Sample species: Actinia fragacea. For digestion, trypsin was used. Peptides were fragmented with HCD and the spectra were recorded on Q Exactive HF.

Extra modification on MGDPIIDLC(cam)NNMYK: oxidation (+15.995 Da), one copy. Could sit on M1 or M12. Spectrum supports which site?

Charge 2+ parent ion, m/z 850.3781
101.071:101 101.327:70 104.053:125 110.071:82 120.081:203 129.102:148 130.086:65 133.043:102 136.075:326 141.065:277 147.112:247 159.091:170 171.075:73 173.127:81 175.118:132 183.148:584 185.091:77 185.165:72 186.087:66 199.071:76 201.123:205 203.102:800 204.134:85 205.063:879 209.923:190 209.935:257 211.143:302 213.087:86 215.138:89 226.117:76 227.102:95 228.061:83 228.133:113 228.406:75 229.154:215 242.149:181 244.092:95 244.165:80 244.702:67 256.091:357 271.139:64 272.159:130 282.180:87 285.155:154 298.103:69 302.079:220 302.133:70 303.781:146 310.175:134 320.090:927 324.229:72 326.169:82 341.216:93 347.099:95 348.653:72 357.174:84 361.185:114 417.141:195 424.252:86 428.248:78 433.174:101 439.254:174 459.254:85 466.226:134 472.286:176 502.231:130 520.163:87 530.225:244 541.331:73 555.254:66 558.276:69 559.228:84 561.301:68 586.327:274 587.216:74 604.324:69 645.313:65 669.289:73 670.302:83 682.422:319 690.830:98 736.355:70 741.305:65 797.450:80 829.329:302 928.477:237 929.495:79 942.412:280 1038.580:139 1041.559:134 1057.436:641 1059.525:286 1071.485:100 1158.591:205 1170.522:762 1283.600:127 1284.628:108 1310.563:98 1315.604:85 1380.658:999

The residue carrying it is M1: M(ox)GDPIIDLC(cam)NNMYK. The ion evidence from b2 at 205.063, b3 at 320.090 and y11 at 1380.658 matches a modified M1 and not a modification on M12.

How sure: confident, 99%
Identified fragments:
* 104.05 = imm. M
* 129.10 = y1-H2O
* 130.09 = y1-NH3
* 133.04 = imm. C(cam)
* 136.08 = imm. Y
* 141.07 = b2-CH4SO
* 147.11 = y1
* 205.06 = b2
* 256.09 = b3-CH4SO
* 302.08 = b3-H2O
* 310.18 = y2
* 320.09 = b3
* 324.23 = int(PII)
* 326.17 = int(DPI)
* 417.14 = b4
* 439.25 = int(DPII)
* 466.23 = b5-CH4SO
* 502.23 = a5
* 520.16 = int(C(cam)NNM)
* 530.23 = b5
* 555.25 = y4
* 690.83 = y11++
* 829.33 = y6
* 942.41 = y7
* 1057.44 = y8
* 1170.52 = y9
* 1283.60 = y10
* 1380.66 = y11
Looks chimeric with: VSIQIVGDDLTVTNPK, charge 2, m/z 849.96; its peaks: y2 244.17, b4 428.25, y4 459.25, b5 541.33, y10 1059.53, y11 1158.59